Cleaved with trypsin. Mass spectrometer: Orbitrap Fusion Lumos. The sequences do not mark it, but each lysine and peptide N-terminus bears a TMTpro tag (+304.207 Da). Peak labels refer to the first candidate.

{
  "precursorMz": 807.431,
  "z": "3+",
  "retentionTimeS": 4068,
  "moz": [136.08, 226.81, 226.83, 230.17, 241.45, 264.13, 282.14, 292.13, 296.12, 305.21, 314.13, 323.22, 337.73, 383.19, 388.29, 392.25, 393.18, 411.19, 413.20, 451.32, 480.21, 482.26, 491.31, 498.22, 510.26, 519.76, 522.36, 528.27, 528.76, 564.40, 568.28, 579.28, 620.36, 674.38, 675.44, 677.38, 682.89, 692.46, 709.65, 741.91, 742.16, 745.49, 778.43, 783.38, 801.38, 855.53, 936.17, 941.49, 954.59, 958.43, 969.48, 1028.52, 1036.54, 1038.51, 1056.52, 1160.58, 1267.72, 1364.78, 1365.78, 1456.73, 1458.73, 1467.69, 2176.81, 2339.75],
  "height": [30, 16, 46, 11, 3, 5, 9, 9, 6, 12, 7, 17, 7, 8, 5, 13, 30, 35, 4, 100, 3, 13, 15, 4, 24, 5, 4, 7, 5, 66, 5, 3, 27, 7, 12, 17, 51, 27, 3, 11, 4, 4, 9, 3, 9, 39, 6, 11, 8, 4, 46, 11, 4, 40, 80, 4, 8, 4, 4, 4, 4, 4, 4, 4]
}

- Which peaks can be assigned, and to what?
  451.32 (y(1)) | 564.40 (y(2)) | 692.46 (y(3)) | 855.53 (y(4)) | 954.59 (y(5)) | 1267.72 (y(8)) | 682.89 (y(9)++) | 392.25 (b(1)) | 491.31 (b(2)) | 620.36 (b(3)) | 677.38 (b(4)) | 969.48 (b(6)) | 1056.52 (b(7)) | 675.44 (y(3)-NH3) | 674.38 (y(9)-NH3++) | 1038.51 (b(7)-H2O) | 941.49 (a(6)) | 1028.52 (a(7)) | 264.13 (internal-YQ-CO) | 282.14 (internal-SPP) | 292.13 (internal-YQ) | 296.12 (internal-PSE-H2O) | 314.13 (internal-PSE) | 411.19 (internal-PPSE) | 413.20 (internal-PSEV) | 510.26 (internal-PPSEV) | 136.08 (imm. Y) | 305.21 (cleaved tag)

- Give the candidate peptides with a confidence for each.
  SVEGEYSPPSEVYQIK
Estimated probability: 0.99
Not ruled out: none found

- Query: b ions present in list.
  b1, b2, b3, b4, b6 and b7.

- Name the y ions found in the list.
  y1, y2, y3, y4, y5, y8 and y9.